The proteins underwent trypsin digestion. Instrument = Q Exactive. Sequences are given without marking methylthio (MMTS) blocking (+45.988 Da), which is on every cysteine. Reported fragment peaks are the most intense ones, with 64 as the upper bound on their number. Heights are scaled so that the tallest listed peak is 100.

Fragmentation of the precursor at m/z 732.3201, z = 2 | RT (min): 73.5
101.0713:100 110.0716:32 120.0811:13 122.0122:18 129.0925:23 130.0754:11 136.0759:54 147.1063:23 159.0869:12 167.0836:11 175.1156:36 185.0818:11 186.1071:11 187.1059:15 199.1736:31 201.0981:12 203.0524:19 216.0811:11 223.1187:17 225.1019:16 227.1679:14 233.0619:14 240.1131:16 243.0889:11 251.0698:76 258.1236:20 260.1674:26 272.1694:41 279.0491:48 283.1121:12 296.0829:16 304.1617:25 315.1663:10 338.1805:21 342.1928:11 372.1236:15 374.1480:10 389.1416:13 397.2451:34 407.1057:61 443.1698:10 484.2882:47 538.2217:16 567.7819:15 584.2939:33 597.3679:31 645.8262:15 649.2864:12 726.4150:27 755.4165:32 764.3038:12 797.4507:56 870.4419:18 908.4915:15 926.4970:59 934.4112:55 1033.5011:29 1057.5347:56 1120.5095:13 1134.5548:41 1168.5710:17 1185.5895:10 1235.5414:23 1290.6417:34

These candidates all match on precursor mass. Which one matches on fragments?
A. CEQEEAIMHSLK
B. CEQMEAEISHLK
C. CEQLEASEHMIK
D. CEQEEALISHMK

Choice B (CEQMEAEISHLK). Matched b and y ions: 5 for A, 9 for B, 4 for C and 4 for D.

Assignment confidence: confident
Labelled peaks:
| m/z | ion |
|---|---|
| 101.0713 | imm Q |
| 110.0716 | imm H |
| 279.0491 | b2 |
| 338.1805 | ISH internal |
| 407.1057 | b3 |
| 484.2882 | y4 |
| 584.2939 | y10-18^2+ |
| 597.3679 | y5 |
| 726.4150 | y6 |
| 797.4507 | y7 |
| 908.4915 | y8-18 |
| 926.4970 | y8 |
| 1057.5347 | y9 |
| 1168.5710 | y10-17 |
| 1185.5895 | y10 |